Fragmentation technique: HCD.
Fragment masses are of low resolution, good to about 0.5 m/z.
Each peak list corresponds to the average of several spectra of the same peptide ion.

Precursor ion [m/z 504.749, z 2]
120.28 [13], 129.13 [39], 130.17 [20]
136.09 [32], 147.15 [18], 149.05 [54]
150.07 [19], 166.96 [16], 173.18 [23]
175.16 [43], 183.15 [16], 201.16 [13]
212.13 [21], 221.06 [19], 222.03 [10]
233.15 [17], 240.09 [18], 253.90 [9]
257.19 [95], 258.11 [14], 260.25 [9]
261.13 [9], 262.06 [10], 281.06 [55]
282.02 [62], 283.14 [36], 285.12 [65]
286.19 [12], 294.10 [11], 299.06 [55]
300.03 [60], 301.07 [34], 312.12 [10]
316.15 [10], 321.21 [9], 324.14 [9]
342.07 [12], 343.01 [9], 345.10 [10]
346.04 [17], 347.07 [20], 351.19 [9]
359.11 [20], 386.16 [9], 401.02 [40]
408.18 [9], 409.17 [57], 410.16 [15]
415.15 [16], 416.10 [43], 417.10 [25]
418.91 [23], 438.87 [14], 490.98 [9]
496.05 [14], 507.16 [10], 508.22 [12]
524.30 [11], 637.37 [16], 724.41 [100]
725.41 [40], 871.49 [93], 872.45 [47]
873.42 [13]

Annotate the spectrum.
{"y1": 175.16, "y3": 409.17, "y4": 524.30, "y5": 637.37, "y6": 724.41, "y7": 871.49, "b2": 285.12, "y2-NH3": 321.21, "a2": 257.19, "p-H2O 2+": 496.05, "immonium Y": 136.09, "y3 iso1": 410.16, "y6 iso1": 725.41, "y7 iso1": 872.45}

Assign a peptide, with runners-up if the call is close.
1. HFSIDAYR (prob. 99%)

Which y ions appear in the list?
y1, y3, y4, y5, y6 and y7.

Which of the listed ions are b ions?
b2.

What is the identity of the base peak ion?
The signal at m/z 724.41 corresponds to y6, namely the last 6 residues (SIDAYR), charge 1+.